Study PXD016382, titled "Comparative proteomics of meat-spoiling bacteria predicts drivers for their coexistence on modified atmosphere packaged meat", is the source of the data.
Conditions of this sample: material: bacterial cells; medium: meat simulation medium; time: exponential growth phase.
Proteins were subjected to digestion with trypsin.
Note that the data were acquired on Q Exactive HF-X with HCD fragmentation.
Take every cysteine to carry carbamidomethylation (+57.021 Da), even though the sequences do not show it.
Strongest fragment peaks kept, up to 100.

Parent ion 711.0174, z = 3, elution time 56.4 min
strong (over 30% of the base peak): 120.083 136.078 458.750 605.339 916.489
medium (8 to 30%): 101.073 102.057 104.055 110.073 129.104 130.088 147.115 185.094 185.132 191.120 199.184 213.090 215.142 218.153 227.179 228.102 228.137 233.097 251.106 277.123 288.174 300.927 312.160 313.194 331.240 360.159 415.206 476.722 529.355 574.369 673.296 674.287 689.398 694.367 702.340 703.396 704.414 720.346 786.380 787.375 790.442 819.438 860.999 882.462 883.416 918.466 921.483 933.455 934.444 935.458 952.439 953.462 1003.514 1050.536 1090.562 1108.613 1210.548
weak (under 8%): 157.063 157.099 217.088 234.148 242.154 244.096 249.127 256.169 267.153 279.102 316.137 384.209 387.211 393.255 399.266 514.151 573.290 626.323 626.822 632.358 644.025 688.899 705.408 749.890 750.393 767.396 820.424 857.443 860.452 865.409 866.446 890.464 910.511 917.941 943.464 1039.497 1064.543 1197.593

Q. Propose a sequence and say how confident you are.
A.
1. SPMVGTFYSASSPDVPDFVK, almost certain

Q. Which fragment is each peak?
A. 104.055 (imm. M), 120.083 (imm. F), 129.104 (y1-H2O), 130.088 (y1-NH3), 136.078 (imm. Y), 147.115 (y1), 157.099 (a2), 185.094 (b2), 312.160 (int PDV), 316.137 (b3), 360.159 (int PDF), 387.211 (a4), 393.255 (y3), 415.206 (b4), 458.750 (y8 2+), 605.339 (y5), 702.340 (b7-H2O), 704.414 (y6), 720.346 (b7), 819.438 (y7), 865.409 (b8-H2O), 883.416 (b8), 916.489 (y8), 952.439 (b9-H2O), 1003.514 (y9), 1090.562 (y10)

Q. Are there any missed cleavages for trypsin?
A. It has none.